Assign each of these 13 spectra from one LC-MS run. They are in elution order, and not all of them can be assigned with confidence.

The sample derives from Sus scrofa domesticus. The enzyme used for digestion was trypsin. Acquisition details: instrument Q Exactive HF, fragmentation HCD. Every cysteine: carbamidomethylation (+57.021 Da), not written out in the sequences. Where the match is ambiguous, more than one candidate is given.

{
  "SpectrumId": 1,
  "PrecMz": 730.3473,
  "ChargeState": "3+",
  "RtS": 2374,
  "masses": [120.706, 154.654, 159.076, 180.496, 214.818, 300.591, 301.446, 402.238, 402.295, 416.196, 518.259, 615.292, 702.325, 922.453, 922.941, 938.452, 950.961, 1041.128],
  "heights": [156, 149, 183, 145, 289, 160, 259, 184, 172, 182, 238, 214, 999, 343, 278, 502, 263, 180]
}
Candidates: none found

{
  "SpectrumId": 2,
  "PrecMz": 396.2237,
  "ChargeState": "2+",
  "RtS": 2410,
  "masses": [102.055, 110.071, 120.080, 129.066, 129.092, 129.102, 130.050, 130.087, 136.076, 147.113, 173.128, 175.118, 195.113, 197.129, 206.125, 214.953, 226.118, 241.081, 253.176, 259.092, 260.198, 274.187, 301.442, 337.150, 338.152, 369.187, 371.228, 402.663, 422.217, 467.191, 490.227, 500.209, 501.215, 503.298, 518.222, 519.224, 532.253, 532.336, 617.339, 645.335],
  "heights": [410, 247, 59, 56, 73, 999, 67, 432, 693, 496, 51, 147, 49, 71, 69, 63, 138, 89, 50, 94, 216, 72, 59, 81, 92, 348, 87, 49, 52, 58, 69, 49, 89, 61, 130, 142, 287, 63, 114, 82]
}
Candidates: unassigned

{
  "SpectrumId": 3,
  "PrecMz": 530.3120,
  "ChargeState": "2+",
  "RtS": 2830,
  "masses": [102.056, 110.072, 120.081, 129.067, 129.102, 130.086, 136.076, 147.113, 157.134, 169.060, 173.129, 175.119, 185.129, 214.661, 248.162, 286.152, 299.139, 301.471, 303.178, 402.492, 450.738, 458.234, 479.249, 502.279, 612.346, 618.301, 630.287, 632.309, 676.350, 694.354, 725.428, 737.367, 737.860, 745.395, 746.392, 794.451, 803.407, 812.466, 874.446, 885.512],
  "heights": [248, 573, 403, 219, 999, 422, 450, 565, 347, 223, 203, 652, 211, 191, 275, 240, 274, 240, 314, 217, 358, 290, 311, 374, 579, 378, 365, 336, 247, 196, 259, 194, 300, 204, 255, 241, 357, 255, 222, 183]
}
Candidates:
* RINVELSTK [high, 85%]
Error: +1.0 ppm
Fragment ions:
- 102.056: imm(E)
- 129.102: y1-H2O
- 130.086: y1-NH3
- 147.113: y1
- 248.162: y2
- 612.346: b5
- 725.428: b6
- 794.451: b7-H2O
- 812.466: b7
- 885.512: y8-H2O

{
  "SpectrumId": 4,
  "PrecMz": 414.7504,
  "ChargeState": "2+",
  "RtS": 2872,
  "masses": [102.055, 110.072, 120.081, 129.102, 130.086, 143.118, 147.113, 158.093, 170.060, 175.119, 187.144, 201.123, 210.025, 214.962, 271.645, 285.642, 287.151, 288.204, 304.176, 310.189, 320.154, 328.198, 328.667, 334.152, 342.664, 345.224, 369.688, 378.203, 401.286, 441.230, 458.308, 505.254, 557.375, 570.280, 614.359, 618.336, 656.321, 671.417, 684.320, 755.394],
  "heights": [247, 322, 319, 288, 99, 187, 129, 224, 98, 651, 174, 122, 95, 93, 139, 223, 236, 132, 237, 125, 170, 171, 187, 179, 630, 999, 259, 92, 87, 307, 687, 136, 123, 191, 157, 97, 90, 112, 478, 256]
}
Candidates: unknown

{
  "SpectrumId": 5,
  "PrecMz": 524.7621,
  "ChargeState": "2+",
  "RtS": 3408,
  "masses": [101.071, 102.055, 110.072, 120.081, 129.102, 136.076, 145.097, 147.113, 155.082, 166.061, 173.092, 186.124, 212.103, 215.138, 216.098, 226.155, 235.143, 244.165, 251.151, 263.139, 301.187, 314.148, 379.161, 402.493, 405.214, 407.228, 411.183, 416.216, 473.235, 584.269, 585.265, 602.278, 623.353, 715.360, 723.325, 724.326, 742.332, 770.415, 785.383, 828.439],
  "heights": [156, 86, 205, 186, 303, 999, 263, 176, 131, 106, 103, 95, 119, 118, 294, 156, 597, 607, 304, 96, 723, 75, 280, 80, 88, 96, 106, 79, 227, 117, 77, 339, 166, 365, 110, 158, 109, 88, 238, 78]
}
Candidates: no peptide assigned

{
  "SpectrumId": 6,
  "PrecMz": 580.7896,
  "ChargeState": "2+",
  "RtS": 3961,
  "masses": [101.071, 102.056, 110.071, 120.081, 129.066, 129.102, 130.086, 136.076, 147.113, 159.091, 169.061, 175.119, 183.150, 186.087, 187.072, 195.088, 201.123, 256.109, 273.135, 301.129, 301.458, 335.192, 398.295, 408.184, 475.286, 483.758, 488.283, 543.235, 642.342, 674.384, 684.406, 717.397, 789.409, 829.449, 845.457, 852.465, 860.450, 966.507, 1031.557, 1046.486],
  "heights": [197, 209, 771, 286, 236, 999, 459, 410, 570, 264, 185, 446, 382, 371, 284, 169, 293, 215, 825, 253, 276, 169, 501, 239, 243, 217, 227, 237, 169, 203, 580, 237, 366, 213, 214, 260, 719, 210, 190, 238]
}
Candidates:
* NWADAQSQLK [high, 90%]
Error: +2.1 ppm
Fragment ions:
- 101.071: imm(Q)
- 129.102: y1-H2O
- 130.086: y1-NH3
- 147.113: y1
- 159.091: imm(W)
- 273.135: a2
- 301.129: b2
- 475.286: y4
- 674.384: y6
- 789.409: y7
- 860.450: y8

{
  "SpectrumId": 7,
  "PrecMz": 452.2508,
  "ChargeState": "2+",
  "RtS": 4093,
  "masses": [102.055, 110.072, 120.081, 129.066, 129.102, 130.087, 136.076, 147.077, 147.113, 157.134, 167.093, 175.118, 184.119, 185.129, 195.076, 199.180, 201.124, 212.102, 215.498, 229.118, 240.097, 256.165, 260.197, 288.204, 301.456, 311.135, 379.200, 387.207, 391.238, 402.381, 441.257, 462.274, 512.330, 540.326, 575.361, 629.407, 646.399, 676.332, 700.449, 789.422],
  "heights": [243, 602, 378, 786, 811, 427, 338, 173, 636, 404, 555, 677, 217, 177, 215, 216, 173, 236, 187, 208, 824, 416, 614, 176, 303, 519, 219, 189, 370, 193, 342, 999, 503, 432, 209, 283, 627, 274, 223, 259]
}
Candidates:
* EQAIAMLK [very high, 98%]
Error: -2.8 ppm
Fragment ions:
- 102.055: a1
- 129.102: y1-H2O
- 130.087: y1-NH3
- 147.113: y1
- 240.097: b2-H2O
- 256.165: internal AIA
- 260.197: y2
- 311.135: b3-H2O
- 387.207: internal AIAM
- 391.238: y3
- 462.274: y4
- 575.361: y5
- 646.399: y6

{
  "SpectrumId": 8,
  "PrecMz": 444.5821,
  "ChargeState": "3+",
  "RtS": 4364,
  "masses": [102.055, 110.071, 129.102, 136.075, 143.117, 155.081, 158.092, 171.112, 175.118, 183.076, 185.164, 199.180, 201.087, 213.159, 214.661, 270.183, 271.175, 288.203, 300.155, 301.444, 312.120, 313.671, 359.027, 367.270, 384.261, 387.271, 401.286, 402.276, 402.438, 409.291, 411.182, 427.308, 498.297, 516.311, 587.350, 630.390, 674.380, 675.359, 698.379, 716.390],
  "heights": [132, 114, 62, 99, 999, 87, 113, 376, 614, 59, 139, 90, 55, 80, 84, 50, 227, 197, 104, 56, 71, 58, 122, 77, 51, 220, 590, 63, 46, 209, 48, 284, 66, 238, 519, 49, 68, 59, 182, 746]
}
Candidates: unidentified

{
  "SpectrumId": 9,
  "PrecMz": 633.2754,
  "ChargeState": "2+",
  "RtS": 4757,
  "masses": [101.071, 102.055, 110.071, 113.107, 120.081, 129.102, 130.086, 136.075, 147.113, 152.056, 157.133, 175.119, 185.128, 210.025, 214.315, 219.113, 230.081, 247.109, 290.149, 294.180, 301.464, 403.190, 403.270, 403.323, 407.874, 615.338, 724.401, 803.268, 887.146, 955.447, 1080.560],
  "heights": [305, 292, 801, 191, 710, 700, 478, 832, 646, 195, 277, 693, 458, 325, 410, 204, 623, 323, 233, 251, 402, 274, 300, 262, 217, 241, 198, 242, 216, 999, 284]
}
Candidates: unknown

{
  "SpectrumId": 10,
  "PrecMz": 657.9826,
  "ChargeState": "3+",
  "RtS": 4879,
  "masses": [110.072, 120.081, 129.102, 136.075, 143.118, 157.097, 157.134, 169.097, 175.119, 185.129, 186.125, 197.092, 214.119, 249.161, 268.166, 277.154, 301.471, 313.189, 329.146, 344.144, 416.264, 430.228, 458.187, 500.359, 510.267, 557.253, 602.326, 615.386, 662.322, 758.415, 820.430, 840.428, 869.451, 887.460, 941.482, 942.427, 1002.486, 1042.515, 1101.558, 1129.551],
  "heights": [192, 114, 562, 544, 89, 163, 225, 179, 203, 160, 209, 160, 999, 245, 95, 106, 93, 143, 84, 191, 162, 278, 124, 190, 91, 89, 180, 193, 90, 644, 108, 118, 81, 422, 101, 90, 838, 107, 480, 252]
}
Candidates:
* ESGVEQGPQGGSILEEEAR [low, 40%]
* GDDGRGGGTGGPTHPPAPRGR [very low, 10%]
Different peptides fit this precursor.
Fragment ions (top candidate):
- 175.119: y1
- 430.228: y7^2+
- 1042.515: y10-H2O

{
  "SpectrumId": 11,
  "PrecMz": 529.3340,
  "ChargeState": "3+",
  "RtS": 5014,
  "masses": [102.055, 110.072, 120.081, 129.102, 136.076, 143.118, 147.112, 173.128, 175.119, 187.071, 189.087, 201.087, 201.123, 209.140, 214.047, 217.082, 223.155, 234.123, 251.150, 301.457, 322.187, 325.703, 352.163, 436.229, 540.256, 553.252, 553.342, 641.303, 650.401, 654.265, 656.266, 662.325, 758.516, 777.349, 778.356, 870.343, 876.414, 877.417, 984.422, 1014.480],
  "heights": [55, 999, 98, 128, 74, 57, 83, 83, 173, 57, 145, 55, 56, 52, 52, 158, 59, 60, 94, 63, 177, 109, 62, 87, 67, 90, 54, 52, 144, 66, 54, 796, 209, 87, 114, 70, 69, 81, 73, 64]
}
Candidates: unidentified

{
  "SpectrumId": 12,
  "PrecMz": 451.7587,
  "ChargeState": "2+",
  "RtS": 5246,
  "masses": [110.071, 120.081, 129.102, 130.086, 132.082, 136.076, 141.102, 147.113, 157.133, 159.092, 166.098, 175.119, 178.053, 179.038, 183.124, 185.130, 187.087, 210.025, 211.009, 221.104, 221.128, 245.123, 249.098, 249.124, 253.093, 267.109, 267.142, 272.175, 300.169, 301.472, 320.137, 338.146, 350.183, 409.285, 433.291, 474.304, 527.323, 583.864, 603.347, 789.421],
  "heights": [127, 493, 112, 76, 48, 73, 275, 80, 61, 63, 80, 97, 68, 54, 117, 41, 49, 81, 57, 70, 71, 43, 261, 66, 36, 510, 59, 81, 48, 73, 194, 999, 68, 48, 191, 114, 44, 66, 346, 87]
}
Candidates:
* LWEVISR [moderate, 75%]
Fragment ions:
- 159.092: imm(W)
- 175.119: y1
- 245.123: y2-NH3
- 272.175: a2
- 300.169: b2
- 474.304: y4
- 603.347: y5
- 789.421: y6

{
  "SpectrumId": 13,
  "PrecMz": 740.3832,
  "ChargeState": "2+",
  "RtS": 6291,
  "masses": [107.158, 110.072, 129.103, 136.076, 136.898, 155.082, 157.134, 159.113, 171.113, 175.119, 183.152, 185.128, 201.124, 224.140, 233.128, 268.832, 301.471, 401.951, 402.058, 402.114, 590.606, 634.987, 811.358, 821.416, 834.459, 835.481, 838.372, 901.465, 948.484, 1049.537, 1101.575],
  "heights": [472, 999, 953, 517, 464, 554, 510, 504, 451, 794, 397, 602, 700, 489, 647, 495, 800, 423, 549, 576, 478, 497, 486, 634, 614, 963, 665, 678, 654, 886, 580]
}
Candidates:
* IGPYTNFVNIGER [high, 90%]
Error: +0.0 ppm
Fragment ions:
- 136.076: imm(Y)
- 171.113: b2
- 175.119: y1
- 948.484: y8
- 1049.537: y9
- 1101.575: b10-H2O